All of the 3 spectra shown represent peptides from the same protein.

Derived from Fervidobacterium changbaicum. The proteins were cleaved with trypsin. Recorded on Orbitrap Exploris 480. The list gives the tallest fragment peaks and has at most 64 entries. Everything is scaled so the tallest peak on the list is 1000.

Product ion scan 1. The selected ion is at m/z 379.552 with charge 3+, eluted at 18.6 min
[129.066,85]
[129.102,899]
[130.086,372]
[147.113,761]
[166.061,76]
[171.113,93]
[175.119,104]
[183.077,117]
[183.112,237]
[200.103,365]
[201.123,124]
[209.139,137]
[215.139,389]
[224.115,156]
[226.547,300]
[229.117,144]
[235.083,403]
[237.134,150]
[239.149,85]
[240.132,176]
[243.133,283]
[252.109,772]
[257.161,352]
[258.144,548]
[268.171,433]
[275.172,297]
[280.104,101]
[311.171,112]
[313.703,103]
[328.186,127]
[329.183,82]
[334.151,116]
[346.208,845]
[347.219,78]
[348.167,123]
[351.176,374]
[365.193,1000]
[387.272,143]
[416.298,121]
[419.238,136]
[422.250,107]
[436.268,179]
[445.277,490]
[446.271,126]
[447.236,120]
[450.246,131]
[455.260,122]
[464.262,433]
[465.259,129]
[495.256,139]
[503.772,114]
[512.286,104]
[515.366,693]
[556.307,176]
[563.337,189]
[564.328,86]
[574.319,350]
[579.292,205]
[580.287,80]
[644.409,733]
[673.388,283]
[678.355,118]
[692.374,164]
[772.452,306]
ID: INHVVEVAQK, 0.99
Peaks accounted for: {"365.193": "b3", "129.102": "y1-H2O", "346.208": "y3", "252.109": "int. NH", "147.113": "y1", "258.144": "y2-NH3", "445.277": "y4", "464.262": "b4", "351.176": "int. NHV", "130.086": "y1-NH3", "200.103": "int. AQ", "257.161": "y2-H2O", "574.319": "y5", "772.452": "y7", "275.172": "y2", "673.388": "y6", "436.268": "a4", "556.307": "y5-H2O", "692.374": "b6", "224.115": "int. NH-CO", "237.134": "int. HV", "229.117": "int. VE", "209.139": "int. HV-CO", "450.246": "int. NHVV", "328.186": "int. VVE", "201.123": "int. VE-CO", "348.167": "b3-NH3", "455.260": "y8 2+", "447.236": "b4-NH3", "503.772": "y9-NH3 2+", "512.286": "y9 2+", "171.113": "int. VA", "329.183": "y3-NH3"}

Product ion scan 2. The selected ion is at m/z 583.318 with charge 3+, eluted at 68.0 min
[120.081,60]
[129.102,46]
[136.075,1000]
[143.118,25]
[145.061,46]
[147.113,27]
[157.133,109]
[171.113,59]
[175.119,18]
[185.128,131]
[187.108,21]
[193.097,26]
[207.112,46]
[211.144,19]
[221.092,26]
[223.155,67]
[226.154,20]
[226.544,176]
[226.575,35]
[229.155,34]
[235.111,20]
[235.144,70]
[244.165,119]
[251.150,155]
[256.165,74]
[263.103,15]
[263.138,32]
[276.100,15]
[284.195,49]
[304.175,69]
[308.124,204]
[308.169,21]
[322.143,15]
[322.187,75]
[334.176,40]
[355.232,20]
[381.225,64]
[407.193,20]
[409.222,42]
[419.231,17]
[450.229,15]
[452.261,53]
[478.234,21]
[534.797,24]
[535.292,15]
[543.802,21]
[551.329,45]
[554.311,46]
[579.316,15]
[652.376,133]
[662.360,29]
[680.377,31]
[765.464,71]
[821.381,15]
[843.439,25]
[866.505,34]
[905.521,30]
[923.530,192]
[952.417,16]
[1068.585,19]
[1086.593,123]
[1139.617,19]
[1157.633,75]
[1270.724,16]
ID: SGYVALAYGTLTVAHPK, 0.99
Peaks accounted for: {"136.075": "imm. Y", "308.124": "b3", "923.530": "y9", "652.376": "y6", "185.128": "int. AL", "1086.593": "y10", "244.165": "y2", "157.133": "int. AL-CO", "1157.633": "y11", "256.165": "int. ALA", "765.464": "y7", "235.144": "int. YV-CO", "381.225": "y3", "171.113": "int. VA", "452.261": "y4", "284.195": "int. VAL", "129.102": "y1-H2O", "145.061": "b2", "551.329": "y5", "409.222": "int. TVAH", "334.176": "int. YVA", "866.505": "y8", "263.138": "int. YV", "905.521": "y9-H2O", "147.113": "y1", "193.097": "int. GY-CO", "221.092": "int. GY", "143.118": "int. VA-CO", "534.797": "y10-H2O 2+", "543.802": "y10 2+", "478.234": "b5", "308.169": "int. VAH", "355.232": "int. VALA", "226.154": "y2-H2O", "407.193": "b4", "1139.617": "y11-H2O", "1068.585": "y10-H2O", "419.231": "int. ALAY", "1270.724": "y12", "579.316": "y11 2+", "535.292": "y10-NH3 2+"}

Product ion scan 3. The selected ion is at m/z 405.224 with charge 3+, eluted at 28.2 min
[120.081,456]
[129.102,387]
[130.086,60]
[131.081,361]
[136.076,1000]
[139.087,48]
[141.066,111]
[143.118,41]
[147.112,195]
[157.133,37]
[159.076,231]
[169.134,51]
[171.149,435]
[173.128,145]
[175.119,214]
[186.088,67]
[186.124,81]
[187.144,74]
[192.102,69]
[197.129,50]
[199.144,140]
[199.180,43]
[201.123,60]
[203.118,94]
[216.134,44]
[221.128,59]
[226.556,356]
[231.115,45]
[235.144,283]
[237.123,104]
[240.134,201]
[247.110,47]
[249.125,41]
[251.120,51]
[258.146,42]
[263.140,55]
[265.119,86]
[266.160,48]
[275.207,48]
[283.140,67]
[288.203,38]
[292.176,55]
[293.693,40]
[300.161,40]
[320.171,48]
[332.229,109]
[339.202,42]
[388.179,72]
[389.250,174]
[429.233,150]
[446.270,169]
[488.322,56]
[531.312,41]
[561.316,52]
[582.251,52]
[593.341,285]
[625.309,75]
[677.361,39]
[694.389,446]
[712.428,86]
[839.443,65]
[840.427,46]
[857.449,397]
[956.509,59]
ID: GTVVYTFNGKK, 0.99
Peaks accounted for: {"136.076": "imm. Y", "120.081": "imm. F", "694.389": "y6", "171.149": "int. VV-CO", "857.449": "y7", "129.102": "y1-H2O", "131.081": "a2", "593.341": "y5", "235.144": "int. VY-CO", "159.076": "b2", "240.134": "b3-H2O", "147.112": "y1", "446.270": "y4", "429.233": "y7 2+", "173.128": "int. TV-CO", "199.144": "int. VV", "141.066": "b2-H2O", "332.229": "y3", "237.123": "int. YT-CO", "265.119": "int. YT", "186.124": "int. GK", "839.443": "y7-H2O", "130.086": "y1-NH3", "201.123": "int. TV", "956.509": "y8", "221.128": "int. TF-CO", "263.140": "int. VY", "275.207": "y2", "840.427": "y7-NH3", "339.202": "b4-H2O", "258.146": "b3", "249.125": "int. TF", "677.361": "y6-NH3"}

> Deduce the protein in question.
Methyl-accepting chemotaxis protein (CBS1_00925, A0ABX5QQM5).

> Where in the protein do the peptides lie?
SGYVALAYGTLTVAHPK (195-211), GTVVYTFNGKK (239-249), INHVVEVAQK (309-318).

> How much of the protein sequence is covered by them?
Together they cover 38 out of 662 residues (6%).